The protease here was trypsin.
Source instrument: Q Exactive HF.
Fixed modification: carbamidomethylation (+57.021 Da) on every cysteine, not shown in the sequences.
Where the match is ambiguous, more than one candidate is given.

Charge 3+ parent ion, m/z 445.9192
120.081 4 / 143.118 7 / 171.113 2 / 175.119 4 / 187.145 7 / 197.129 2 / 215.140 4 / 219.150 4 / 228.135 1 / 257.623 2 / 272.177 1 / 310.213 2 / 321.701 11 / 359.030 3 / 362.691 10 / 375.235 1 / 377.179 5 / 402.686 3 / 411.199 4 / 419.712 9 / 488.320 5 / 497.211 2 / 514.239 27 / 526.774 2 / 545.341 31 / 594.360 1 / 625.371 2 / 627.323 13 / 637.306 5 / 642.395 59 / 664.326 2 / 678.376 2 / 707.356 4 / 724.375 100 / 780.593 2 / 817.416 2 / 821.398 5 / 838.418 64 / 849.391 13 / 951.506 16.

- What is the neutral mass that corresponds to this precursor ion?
  M = (m/z − 1.00728) × 3 = 1334.736 Da.

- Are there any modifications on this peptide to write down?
  No reportable modification.

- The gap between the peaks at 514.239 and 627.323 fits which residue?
  For a gap of 113.084, the match is leucine or isoleucine (L/I), with residue mass 113.084.

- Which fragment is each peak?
  175.119 y1
377.179 y3
514.239 y4
257.623 y4^2
627.323 y5
724.375 y6
362.691 y6^2
838.418 y7
419.712 y7^2
951.506 y8
526.774 y9^2
171.113 b2
497.211 y4-NH3
707.356 y6-NH3
821.398 y7-NH3
411.199 y7-NH3^2
594.360 b6-H2O
143.118 a2
187.145 int LT-CO
197.129 int LT-H2O
215.140 int LT
228.135 int IN

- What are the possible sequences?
  GLLTINPLHSDR (near certain, 99%)
Likely co-fragmented peptide: VFPGLSIR (2+), giving y3 375.235, y4 488.320, y5 545.341, y6 642.395